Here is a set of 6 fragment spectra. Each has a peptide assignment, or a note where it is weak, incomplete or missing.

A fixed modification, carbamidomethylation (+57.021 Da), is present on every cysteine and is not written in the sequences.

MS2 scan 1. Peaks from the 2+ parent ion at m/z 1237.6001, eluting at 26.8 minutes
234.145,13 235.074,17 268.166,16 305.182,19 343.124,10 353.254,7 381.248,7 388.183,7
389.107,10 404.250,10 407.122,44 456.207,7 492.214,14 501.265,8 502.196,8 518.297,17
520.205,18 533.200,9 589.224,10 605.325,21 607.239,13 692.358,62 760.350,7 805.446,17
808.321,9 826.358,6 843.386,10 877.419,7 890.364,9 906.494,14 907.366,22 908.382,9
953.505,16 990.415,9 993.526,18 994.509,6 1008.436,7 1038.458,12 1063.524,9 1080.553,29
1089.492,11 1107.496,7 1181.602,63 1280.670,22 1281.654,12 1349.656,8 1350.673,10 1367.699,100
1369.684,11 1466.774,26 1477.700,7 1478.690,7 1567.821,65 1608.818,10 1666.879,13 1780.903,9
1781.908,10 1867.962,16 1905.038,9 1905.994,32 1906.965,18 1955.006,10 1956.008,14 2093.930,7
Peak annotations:
- y2, 234.145
- y3, 305.182
- y4, 404.250
- y5, 518.297
- y6, 605.325
- y7, 692.358
- y8, 805.446
- y9, 906.494
- y10, 993.526
- y11, 1080.553
- y12, 1181.602
- y13, 1280.670
- y14, 1367.699
- y15, 1466.774
- y16, 1567.821
- y17, 1666.879
- y18, 1780.903
- y19, 1867.962
- y20, 1955.006
- b2, 235.074
- b4, 407.122
- b5, 520.205
- b6, 607.239
- b8, 808.321
- b10, 1008.436
- b11, 1107.496
- y5-NH3, 501.265
- y11-NH3, 1063.524
- y14-NH3, 1350.673
- b4-CH4SO, 343.124
- b4-H2O, 389.107
- b5-CH4SO, 456.207
- b5-H2O, 502.196
- b6-H2O, 589.224
- b9-CH4SO, 843.386
- b9-NH3, 890.364
- b10-H2O, 990.415
- b11-H2O, 1089.492
- a5, 492.214
- internal-SSNV, 388.183
- y18 isotope, 1781.908
- y20 isotope, 1956.008
Proposed peptide: M(+15.99)SGDLSSNVTVSVTSSTISSNVASK
Conf.: almost certain
Observed mass: 2473.186 Da

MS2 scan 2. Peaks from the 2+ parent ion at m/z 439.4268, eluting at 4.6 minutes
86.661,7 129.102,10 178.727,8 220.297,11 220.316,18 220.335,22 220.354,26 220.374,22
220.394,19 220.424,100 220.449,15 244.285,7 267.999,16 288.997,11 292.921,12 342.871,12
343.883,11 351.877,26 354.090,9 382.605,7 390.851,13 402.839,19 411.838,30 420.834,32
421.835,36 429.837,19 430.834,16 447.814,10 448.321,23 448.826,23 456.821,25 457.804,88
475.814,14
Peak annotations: no assignments
Proposed peptide: no peptide assigned
Observed mass: 876.839 Da

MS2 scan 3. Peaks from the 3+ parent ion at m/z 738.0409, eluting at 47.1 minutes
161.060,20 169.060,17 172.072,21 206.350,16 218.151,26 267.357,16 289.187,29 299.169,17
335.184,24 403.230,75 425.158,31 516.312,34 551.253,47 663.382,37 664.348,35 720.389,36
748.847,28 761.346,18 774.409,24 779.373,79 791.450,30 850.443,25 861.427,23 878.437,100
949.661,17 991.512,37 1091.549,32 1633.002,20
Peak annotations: no assignments
Proposed peptide: not identified
Observed mass: 2211.101 Da

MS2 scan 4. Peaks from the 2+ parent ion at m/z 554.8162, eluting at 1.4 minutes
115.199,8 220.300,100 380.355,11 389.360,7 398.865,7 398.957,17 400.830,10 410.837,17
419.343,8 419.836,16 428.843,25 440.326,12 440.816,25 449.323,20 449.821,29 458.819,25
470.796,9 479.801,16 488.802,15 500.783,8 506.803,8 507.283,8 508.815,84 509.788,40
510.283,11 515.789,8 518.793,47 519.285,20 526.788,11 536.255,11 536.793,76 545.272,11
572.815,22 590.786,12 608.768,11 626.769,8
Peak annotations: no assignments
Proposed peptide: no peptide assigned
Observed mass: 1107.618 Da

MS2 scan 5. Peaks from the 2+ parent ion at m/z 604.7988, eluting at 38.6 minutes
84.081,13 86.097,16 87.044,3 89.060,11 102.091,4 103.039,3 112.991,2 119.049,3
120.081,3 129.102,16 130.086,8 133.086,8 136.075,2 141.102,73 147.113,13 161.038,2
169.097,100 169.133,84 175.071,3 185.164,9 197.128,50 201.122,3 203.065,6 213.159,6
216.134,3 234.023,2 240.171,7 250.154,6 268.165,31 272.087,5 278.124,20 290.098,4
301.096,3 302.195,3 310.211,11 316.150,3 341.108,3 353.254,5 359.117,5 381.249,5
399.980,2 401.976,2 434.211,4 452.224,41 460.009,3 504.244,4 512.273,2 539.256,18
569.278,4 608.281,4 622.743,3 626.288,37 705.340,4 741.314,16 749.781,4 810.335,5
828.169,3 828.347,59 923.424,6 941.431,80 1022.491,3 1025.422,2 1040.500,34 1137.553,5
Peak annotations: no assignments
Proposed peptide: unidentified
Observed mass: 1207.583 Da

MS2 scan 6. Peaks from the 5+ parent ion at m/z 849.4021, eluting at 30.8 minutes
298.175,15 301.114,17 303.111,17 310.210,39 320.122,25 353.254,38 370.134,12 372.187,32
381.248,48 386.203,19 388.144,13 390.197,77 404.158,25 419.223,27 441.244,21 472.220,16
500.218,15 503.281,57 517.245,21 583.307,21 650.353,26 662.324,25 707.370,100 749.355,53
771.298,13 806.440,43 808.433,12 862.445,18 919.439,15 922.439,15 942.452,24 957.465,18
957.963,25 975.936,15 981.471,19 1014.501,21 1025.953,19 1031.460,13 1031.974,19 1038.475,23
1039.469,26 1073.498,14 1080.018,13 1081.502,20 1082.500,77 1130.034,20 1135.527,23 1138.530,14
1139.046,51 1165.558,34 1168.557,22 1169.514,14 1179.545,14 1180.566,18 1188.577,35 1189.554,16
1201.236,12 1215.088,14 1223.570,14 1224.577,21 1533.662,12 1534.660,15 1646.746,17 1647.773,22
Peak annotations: no assignments
Proposed peptide: not identified
Observed mass: 4241.974 Da

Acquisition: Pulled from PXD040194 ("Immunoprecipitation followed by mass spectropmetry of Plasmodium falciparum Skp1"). Derived from Plasmodium falciparum 3D7. Saponin-isolated asexual parasites lysed in NP-40 buffer; GFP-Trap immunoprecipitation; SDS elution, short-stacked SDS-PAGE band, in-gel trypsin digestion; LC-MS/MS on Q Exactive HF with HCD fragmentation; Proteome Discoverer/Sequest HT results. The digestion used trypsin. Instrument: Q Exactive HF (fragmentation by HCD).